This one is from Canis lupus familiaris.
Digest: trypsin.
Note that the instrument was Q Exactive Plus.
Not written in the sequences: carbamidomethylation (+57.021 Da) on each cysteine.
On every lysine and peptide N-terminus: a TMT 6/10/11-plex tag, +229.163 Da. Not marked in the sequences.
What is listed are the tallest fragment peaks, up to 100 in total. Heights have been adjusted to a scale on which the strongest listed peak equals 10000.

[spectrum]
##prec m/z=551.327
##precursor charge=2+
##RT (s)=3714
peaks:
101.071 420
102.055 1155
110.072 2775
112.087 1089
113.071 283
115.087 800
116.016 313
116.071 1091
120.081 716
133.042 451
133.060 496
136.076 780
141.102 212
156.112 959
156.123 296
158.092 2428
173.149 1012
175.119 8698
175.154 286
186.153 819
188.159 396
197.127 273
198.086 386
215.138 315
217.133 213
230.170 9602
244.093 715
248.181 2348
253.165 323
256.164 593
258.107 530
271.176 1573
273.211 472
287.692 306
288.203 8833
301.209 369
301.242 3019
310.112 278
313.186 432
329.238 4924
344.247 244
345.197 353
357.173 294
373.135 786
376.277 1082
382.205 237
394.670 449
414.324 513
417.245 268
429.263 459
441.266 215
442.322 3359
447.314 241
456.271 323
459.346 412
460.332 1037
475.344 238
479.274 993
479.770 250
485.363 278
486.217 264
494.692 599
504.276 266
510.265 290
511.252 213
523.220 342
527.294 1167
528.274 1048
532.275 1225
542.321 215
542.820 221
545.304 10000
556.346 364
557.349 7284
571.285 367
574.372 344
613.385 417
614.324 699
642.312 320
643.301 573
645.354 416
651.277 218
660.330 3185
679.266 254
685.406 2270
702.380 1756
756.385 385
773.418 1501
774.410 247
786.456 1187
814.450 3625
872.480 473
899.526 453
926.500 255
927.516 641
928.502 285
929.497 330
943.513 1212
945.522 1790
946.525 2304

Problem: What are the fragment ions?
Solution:
175.119	y1
288.203	y2
417.245	y3
545.304	y4
660.330	y5
773.418	y6
329.238	b1
442.322	b2
557.349	b3
685.406	b4
814.450	b5
158.092	y1-NH3
271.176	y2-NH3
527.294	y4-H2O
528.274	y4-NH3
643.301	y5-NH3
756.385	y6-NH3
301.242	a1
414.324	a2
786.456	a5
542.321	precursor-H2O++
244.093	internal N[Deamidated]Q
258.107	internal QE
373.135	internal N[Deamidated]QE
486.217	internal IN[Deamidated]QE
101.071	imm(Q)
102.055	imm(E)
112.087	imm(R-NH3)
230.170	whole tag
542.820	precursor-H2O++ iso1

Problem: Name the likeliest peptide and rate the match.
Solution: VIN[Deamidated]QELR [99%]

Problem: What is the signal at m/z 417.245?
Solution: You are looking at y3 at m/z 417.245, which corresponds to the last 3 residues (ELR), charge 1+.

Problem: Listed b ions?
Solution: b1, b2, b3, b4 and b5.

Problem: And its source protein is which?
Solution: Apolipoprotein D (APOD, A0A8C0PCD2), residues 114 to 120 (not unique: other genes encoding it, 1).

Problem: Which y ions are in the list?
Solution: y1, y2, y3, y4, y5 and y6.